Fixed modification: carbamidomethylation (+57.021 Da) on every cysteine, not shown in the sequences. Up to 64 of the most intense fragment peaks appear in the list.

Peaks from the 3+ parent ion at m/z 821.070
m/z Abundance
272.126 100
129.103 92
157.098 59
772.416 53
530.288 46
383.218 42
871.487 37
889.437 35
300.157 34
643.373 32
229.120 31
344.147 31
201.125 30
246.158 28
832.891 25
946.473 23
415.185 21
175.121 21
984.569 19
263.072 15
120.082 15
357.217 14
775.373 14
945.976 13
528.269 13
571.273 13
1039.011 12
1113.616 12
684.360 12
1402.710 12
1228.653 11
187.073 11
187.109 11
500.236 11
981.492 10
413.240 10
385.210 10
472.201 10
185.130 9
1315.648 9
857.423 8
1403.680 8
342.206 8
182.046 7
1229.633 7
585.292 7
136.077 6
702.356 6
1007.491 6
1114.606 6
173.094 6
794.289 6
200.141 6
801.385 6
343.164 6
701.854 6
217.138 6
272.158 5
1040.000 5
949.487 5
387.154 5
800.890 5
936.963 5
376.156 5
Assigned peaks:
y1 +R	175.121
y2 +A	246.158
y3 +H	383.218
y4 +F	530.288
y5 +L	643.373
y6 +E	772.416
y7 +V	871.487
y8 +L	984.569
y9 +E	1113.616
y10 +D	1228.653
y12 +SS	1402.710
y12^2	701.854
y13^2 +M[+15.9949]	775.373
y14^2 +D	832.891
y15^2 +L	889.437
y16^2 +L	945.976
y17^2 +A	981.492
y18^2 +D	1039.011
b2 +GV	157.098
b3 +D	272.126
b4 +L	385.210
b5 +D	500.236
b6 +A	571.273
b7 +L	684.360
y14-64^2	800.890
y16-18^2	936.963
y17-64^2	949.487
a2	129.103
a4	357.217
int(AL)	185.130
int(DA)	187.073
int(DL-28)	201.125
int(DL)	229.120
int(DM[+15.9949])	263.072
int(LDA)	300.157
int(LLD)	342.206
int(DLD)	344.147
int(LDM[+15.9949])	376.156
int(LDAL)	413.240
int(DLDA)	415.185
imm(F)	120.082
y12^2 iso1	702.356
y14-64^2 iso1	801.385
y16^2 iso1	946.473
Sequence: GVDLDALLDM[+15.9949]SSDELVELFHAR
Conf.: secure
PTMs: oxidation on M10
Theoretical neutral mass: 2460.1843 Da
Observed mass: 2460.188 Da

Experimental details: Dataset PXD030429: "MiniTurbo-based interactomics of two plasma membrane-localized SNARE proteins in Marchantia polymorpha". Species sampled: Marchantia polymorpha. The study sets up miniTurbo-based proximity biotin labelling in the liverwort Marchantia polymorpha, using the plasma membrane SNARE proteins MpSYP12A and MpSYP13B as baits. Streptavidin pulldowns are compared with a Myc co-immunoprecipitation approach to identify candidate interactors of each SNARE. The protease here was trypsin. Data were collected with HCD fragmentation on Q Exactive.